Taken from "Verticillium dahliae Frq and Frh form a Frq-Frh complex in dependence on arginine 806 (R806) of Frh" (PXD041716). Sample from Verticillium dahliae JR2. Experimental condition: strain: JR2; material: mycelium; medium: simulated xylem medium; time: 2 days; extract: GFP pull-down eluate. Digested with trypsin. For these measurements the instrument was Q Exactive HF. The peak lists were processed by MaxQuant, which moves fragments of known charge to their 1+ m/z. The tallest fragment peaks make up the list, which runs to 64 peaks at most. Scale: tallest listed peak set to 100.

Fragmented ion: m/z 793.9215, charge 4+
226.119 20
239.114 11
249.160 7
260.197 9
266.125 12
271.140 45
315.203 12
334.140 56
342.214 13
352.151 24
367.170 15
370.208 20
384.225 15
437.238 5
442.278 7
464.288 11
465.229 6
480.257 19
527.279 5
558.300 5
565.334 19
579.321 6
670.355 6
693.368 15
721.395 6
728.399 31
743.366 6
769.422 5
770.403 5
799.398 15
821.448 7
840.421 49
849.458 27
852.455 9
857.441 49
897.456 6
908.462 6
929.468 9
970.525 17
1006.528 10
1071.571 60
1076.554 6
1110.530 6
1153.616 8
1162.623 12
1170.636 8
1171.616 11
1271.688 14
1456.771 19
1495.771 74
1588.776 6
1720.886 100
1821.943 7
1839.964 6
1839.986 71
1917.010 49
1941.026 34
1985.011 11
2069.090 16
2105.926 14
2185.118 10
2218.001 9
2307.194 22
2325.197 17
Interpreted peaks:
ion	m/z
y2 +LK	260.197
y4 +GF	464.288
y5 +T	565.334
y6 +Y	728.399
y7 +E	857.441
y8 +I	970.525
y9 +T	1071.571
y10 +V	1170.636
y11 +T	1271.688
y13 +GQ	1456.771
y14²⁺ +K[Carbamidomethyl]	821.448
y16 +PT	1839.986
y17 +T	1941.026
y18²⁺ +A	1006.528
y19 +G	2069.090
y25³⁺	897.456
b3 +GVN	271.140
b4 +V	370.208
b7 +ITH	721.395
b8 +Q	849.458
y7-NH3	840.421
y9-H2O²⁺	527.279
y10-NH3	1153.616
y22-NH3	2307.194
b20-H2O	1985.011
b22-H2O	2185.118
a4	342.214
internal-QP	226.119
internal-TH	239.114
internal-HQ	266.125
internal-THQ	367.170
internal-PTK[Carbamidomethyl]	384.225
internal-ITHQ	480.257
internal-PTK[Carbamidomethyl]GQT	670.355
Proposed peptides:
1) GVNVITHQPGTGATPTK[Carbamidomethyl]GQTVTIEYTGFLK (prob. 0.75)